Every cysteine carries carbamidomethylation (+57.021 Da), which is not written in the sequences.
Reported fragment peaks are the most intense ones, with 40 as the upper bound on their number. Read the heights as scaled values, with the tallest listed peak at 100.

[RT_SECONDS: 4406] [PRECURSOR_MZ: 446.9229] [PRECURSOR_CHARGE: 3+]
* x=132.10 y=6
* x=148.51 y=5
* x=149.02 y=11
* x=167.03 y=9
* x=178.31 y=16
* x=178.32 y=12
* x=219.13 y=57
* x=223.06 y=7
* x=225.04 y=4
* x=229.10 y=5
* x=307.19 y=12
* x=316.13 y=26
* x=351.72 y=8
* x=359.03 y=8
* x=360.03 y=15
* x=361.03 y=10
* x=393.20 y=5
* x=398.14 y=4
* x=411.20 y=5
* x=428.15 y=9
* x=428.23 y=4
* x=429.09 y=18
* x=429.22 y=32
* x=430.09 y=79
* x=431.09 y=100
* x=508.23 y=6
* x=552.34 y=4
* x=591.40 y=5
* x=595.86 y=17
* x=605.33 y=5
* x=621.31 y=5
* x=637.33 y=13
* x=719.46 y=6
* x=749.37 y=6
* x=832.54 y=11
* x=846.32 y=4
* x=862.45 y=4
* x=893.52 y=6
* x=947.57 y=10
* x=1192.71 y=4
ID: LHPIIQIDRSF
Conf.: very strong, 99%
Chemical formula: C62H99N17O16
Intensity explained: 18%
Bonds covered: 8 of 10
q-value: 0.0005
Protein: Thyroxine-binding globulin (SERPINA7, P05543)
Protein's organism: Homo sapiens
Neutral mass: 1337.747 Da
Identified fragments:
b6²⁺ 351.72
z3 393.20
z4 508.23
c9²⁺ 552.34
c5 591.40
c10²⁺ 595.86
z10²⁺ 605.33
z5 621.31
y5 637.33
c6 719.46
z6 749.37
c7 832.54
z7 862.45
c8 947.57

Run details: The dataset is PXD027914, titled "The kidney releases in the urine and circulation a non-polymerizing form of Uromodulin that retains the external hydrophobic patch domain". The analysed material came from Homo sapiens. Recorded for this sample: method: Orbitrap Fusion Lumos, chymotrypsin digest, EThcD. Digestion protease: chymotrypsin. Fragmentation technique: EThcD.